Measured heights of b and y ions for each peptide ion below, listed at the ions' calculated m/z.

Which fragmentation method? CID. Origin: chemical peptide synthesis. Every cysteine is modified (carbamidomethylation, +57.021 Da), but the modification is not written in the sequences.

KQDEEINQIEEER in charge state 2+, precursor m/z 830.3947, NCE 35
257.161 4 b2
304.162 19 y2
372.188 12 b3
433.204 22 y3
501.230 9 b4
515.762 2 y8 2+
562.247 46 y4
580.283 2 y9 2+
614.296 2 b10 2+
630.273 11 b5
675.331 35 y5
743.357 25 b6
766.347 17 y12 2+
803.389 25 y6
857.400 7 b7
917.432 100 y7
985.458 12 b8
1030.516 61 y8
1098.543 22 b9
1159.559 40 y9
1227.585 14 b10
1288.602 49 y10
1356.628 21 b11
1403.629 68 y11
1485.670 14 b12
1531.687 22 y12

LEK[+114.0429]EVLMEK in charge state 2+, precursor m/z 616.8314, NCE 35
243.134 21 b2
260.644 5 y4 2+
276.155 11 y2
357.195 3 b5 2+
374.699 1 y6 2+
407.196 30 y3
413.737 1 b6 2+
479.257 4 b7 2+
485.272 28 b3
495.768 100 y7 2+
520.280 32 y4
560.289 79 y8 2+
713.383 14 b5
748.391 38 y6
826.467 21 b6
957.507 14 b7
990.529 47 y7
1086.550 20 b8
1119.571 4 y8

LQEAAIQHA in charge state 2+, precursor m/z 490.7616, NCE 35
227.114 4 y2
242.150 35 b2
355.172 8 y3
371.193 16 b3
434.220 9 y8 2+
442.230 10 b4
446.238 13 b8 2+
468.257 22 y4
513.267 8 b5
539.294 19 y5
610.331 32 y6
626.351 6 b6
739.373 100 y7
754.409 3 b7
867.432 1 y8

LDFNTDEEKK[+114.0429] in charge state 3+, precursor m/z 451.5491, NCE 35
229.118 22 b2
259.650 1 y3 2+
261.156 2 y1
324.172 1 y4 2+
376.187 3 b3
381.685 4 y5 2+
389.251 3 y2
432.209 56 y6 2+
489.230 7 y7 2+
490.230 4 b4
518.293 4 y3
562.765 100 y8 2+
591.277 3 b5
620.278 74 y9 2+
647.336 6 y4
706.304 2 b6
762.363 2 y5
863.411 2 y6

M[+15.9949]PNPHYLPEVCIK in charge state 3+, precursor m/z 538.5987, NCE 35
245.095 4 b2
297.129 3 b5 2+
324.673 2 y5 2+
359.138 3 b3
373.199 63 y6 2+
378.660 45 b6 2+
420.228 4 y3
429.741 7 y7 2+
435.202 48 b7 2+
456.191 1 b4
483.729 4 b8 2+
511.273 9 y8 2+
519.296 14 y4
548.250 1 b9 2+
579.802 9 y9 2+
593.250 12 b5
597.784 2 b10 2+
628.329 16 y10 2+
648.339 8 y5
677.800 7 b11 2+
685.350 10 y11 2+
733.877 23 y12 2+
745.391 100 y6
756.313 15 b6
858.475 6 y7
869.397 20 b7
1021.539 3 y8

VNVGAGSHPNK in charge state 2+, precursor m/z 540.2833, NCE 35
214.119 52 b2
261.156 3 y2
313.187 13 b3
355.683 2 y7 2+
358.208 41 y3
370.208 4 b4
384.193 4 y8 2+
410.209 1 b9 2+
433.728 51 y9 2+
441.246 7 b5
490.749 36 y10 2+
495.267 6 y4
498.267 2 b6
582.299 8 y5
585.299 2 b7
639.321 44 y6
710.358 19 y7
722.358 33 b8
767.379 100 y8
819.411 2 b9
866.448 42 y9
933.454 4 b10
980.491 2 y10

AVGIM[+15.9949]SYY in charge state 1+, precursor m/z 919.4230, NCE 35
341.218 2 b4
345.145 2 y2
488.254 20 b5
575.286 12 b6
579.212 20 y4
692.296 10 y5
738.349 100 b7
749.317 8 y6
848.386 2 y7

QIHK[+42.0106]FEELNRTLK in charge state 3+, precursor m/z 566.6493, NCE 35
242.150 3 b2
260.197 2 y2
316.198 2 y5 2+
361.245 5 y3
372.740 15 y6 2+
379.209 3 b3
413.216 1 b6 2+
437.261 36 y7 2+
501.783 10 y8 2+
517.346 3 y4
534.280 3 b8 2+
549.314 8 b4
575.317 24 y9 2+
631.389 10 y5
660.370 46 y10 2+
669.352 1 b10 2+
719.875 7 b11 2+
728.899 100 y11 2+
744.473 7 y6
776.418 27 b12 2+
785.441 4 y12 2+
825.425 2 b6
873.515 6 y7
1002.558 2 y8